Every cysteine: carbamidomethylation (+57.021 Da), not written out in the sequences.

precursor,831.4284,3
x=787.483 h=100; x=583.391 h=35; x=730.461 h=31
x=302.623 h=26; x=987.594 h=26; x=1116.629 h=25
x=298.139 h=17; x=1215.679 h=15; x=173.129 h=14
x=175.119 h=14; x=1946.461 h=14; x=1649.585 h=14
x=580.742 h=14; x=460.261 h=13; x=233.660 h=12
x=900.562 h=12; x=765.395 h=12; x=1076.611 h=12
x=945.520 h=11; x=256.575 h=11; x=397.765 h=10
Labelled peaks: 175.119: y1+ | 583.391: y5+ | 730.461: y6+ | 787.483: y7+ | 900.562: y8+ | 987.594: y9+ | 1116.629: y10+
Call: SASASNLEEAMSVVESIGFPVIVR
Estimated probability: 90%
PTMs: none | Molecular formula: C108H178N28O37S | Cleavages seen: 7 of 23 | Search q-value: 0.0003 | Species: Aspergillus brasiliensis | Measured neutral mass: 2491.263 Da

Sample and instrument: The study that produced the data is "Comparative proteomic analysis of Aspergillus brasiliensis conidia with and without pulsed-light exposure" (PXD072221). The sample was sourced from Aspergillus brasiliensis CBS 101740. Experimental condition: strain: CBS 101740; material: conidia; treatment: untreated control; dose: 0 J/cm2. Proteins were digested with trypsin. Instrument = Q Exactive HF.